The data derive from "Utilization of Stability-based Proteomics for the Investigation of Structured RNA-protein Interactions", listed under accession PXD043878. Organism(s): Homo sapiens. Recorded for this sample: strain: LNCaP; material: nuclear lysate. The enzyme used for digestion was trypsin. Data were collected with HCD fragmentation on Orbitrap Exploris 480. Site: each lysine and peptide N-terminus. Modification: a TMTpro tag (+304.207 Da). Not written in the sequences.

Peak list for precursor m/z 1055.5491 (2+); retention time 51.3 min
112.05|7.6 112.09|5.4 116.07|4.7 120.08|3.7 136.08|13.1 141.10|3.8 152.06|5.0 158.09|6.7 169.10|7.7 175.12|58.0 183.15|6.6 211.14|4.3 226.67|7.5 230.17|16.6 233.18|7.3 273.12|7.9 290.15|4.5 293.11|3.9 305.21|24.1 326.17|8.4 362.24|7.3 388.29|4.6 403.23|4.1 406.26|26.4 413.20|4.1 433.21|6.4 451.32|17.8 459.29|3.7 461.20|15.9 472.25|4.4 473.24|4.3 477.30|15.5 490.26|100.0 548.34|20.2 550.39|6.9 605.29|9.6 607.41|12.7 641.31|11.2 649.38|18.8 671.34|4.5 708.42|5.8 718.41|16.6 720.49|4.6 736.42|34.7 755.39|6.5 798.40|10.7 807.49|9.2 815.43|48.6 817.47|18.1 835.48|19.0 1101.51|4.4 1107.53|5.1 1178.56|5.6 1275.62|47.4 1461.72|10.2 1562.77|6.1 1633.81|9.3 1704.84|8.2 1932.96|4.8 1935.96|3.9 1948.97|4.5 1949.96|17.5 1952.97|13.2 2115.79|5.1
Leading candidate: TAATSVPAYEPLDSLDR
ID confidence: very high
Close rivals: none
Modifications: only the fixed ones
Elemental formula: C86[13C]7H149N21[15N]2O32
Calculated monoisotopic mass: 2109.0915 Da
Mass error: -3.7 ppm
Observed mass: 2109.084 Da
Peaks accounted for: 112.09 (immonium R-NH3); 136.08 (immonium Y); 141.10 (int(PA-CO)); 158.09 (y_1-NH3); 169.10 (int(PA)); 175.12 (y_1); 183.15 (int(PL-CO)); 211.14 (int(PL)); 273.12 (y_2-NH3); 290.15 (y_2); 293.11 (int(YE)); 305.21 (intact tag); 326.17 (int(PLD)); 403.23 (y_3); 406.26 (b_1); 413.20 (int(PLDS)); 459.29 (b_2-H2O); 461.20 (int(PAYE)); 472.25 (y_4-H2O); 473.24 (y_4-NH3); 477.30 (b_2); 490.26 (y_4); 548.34 (b_3); 605.29 (y_5); 641.31 (int(PLDSLD)); 649.38 (b_4); 671.34 (int(PAYEPL)); 708.42 (a_5); 718.41 (b_5-H2O); 736.42 (b_5); 798.40 (y_7-NH3); 807.49 (a_6); 815.43 (y_7); 817.47 (b_6-H2O); 835.48 (b_6); 1107.53 (y_9); 1178.56 (y_10); 1275.62 (y_11); 1461.72 (y_13); 1562.77 (y_14); 1633.81 (y_15); 1704.84 (y_16)